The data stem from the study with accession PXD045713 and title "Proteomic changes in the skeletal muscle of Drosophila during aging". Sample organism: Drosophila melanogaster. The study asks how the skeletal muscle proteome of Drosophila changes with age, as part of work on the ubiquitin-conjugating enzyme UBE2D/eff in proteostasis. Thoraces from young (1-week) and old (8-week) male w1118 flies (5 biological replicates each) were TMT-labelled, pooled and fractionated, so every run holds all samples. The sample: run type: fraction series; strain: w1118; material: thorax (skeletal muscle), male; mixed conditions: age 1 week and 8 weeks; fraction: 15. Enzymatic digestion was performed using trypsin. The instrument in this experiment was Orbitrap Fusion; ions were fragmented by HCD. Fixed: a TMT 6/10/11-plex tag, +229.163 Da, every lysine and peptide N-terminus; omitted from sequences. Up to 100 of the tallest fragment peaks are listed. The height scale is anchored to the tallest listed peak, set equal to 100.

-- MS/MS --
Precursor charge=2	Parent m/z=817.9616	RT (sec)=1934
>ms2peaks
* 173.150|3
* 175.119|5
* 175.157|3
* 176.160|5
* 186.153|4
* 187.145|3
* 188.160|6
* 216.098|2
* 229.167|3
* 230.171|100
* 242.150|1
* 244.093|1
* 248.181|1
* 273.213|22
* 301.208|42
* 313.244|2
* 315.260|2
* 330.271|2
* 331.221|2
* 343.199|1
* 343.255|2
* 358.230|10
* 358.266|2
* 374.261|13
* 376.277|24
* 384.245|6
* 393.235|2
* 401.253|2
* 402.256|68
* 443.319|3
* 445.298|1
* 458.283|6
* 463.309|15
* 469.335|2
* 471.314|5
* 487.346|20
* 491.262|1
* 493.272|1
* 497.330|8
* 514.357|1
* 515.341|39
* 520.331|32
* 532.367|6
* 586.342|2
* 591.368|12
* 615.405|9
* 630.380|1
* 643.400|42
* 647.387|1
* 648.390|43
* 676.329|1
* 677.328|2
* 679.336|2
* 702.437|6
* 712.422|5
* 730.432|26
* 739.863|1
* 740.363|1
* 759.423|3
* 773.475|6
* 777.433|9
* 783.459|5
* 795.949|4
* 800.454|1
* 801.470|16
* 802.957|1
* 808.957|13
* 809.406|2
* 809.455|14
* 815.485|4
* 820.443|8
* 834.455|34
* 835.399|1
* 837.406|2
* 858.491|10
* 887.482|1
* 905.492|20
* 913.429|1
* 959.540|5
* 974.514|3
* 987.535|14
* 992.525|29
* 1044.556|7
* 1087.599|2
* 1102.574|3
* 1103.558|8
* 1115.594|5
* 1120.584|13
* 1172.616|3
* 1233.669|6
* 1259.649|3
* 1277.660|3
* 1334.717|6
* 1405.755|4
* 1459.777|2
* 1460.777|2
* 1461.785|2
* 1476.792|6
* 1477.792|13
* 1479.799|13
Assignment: ATIQSAGEGAGSK
How sure: near certain
Also possible: none
Modifications: only the fixed ones
Monoisotopic mass: 1633.9041 Da
Mass error: +2.8 ppm
Backbone bonds with an ion: 12 of 12
Species: Drosophila melanogaster
Order not fixed by the main ion series: none
What each peak is:
- 216.10: int. QS
- 230.17: whole tag
- 242.15: int. IQ
- 244.09: int. GEG
- 273.21: a(1)
- 301.21: b(1)
- 343.20: int. TIQ
- 358.27: y(1)-H2O
- 374.26: a(2)
- 376.28: y(1)
- 384.25: b(2)-H2O
- 402.26: b(2)
- 445.30: y(2)-H2O
- 463.31: y(2)
- 487.35: a(3)
- 497.33: b(3)-H2O
- 515.34: b(3)
- 520.33: y(3)
- 591.37: y(4)
- 615.41: a(4)
- 630.38: y(5)-H2O
- 643.40: b(4)
- 648.39: y(5)
- 702.44: a(5)
- 712.42: b(5)-H2O
- 730.43: b(5)
- 759.42: y(6)-H2O
- 773.48: a(6)
- 777.43: y(6)
- 783.46: b(6)-H2O
- 801.47: b(6)
- 808.96: prec-H2O++
- 809.46: prec-NH3++
- 834.46: y(7)
- 858.49: b(7)
- 887.48: y(8)-H2O
- 905.49: y(8)
- 959.54: a(8)
- 974.51: y(9)-H2O
- 987.54: b(8)
- 992.53: y(9)
- 1044.56: b(9)
- 1087.60: a(10)
- 1102.57: y(10)-H2O
- 1103.56: y(10)-NH3
- 1115.59: b(10)
- 1120.58: y(10)
- 1172.62: b(11)
- 1233.67: y(11)
- 1259.65: b(12)
- 1334.72: y(12)